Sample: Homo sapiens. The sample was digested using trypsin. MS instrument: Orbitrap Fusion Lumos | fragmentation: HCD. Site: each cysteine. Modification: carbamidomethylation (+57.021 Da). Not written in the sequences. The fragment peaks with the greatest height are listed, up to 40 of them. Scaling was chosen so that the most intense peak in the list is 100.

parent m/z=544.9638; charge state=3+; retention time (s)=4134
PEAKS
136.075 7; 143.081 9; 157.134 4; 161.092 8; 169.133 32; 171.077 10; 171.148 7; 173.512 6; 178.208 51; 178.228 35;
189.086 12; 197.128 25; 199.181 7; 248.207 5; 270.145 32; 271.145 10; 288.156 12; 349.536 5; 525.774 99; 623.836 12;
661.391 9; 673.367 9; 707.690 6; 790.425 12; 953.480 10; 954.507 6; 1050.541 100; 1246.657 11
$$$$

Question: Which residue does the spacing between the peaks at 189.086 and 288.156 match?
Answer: The difference is 99.070, which corresponds to valine (V), residue mass 99.068.

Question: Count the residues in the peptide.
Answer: 13 residues.

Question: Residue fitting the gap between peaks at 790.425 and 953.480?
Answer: Difference 163.055, in line with tyrosine (Y) (residue mass 163.063).

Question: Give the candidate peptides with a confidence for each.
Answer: {"STVVPVPYEK(+114.04)MLR": "confident, 99%"}

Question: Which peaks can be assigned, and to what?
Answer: Y immonium = 136.08, a2 = 161.09, int. VP-CO = 169.13, b2-H2O = 171.08, b2 = 189.09, int. VP = 197.13, b3-H2O = 270.15, b3 = 288.16, y7++ = 525.77, y9++ = 623.84, y10++ = 673.37, y5 = 790.43, y6 = 953.48, y7 = 1050.54, y9 = 1246.66